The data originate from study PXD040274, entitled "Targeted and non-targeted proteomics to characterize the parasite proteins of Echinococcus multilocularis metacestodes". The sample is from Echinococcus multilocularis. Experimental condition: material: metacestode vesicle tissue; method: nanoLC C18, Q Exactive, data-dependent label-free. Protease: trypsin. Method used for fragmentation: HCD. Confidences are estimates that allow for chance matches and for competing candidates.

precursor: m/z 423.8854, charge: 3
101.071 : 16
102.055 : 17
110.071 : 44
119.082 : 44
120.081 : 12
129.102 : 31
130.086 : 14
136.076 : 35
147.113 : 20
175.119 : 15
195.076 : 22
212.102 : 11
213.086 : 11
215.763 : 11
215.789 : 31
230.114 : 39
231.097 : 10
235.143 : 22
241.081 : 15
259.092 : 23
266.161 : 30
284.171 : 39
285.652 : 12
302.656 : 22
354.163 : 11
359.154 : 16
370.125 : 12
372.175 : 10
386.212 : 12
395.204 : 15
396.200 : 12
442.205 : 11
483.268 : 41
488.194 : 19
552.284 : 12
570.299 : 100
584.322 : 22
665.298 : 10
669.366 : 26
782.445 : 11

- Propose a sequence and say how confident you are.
  1. TQEELVSAQHK (high)

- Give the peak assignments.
  570.299 y5
110.071 H immonium
483.268 y4
230.114 b2
284.171 y2
129.102 y1-H2O
266.161 y2-H2O
669.366 y6
259.092 int EE
147.113 y1
488.194 b4
102.055 E immonium
101.071 Q immonium
359.154 b3
241.081 int EE-H2O
395.204 y3-NH3
130.086 y1-NH3
285.652 y5++
552.284 y5-H2O
212.102 b2-H2O
782.445 y7
354.163 int EEL-H2O
213.086 b2-NH3
372.175 int EEL
231.097 int EE-CO

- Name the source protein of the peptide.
  RhoGAP domain containing protein (A0A068Y5H5), residues 77 to 87.

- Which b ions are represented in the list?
  b2, b3 and b4.

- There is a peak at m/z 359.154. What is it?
  The ion b3 accounts for m/z 359.154: the first 3 residues (TQE), charge 1+.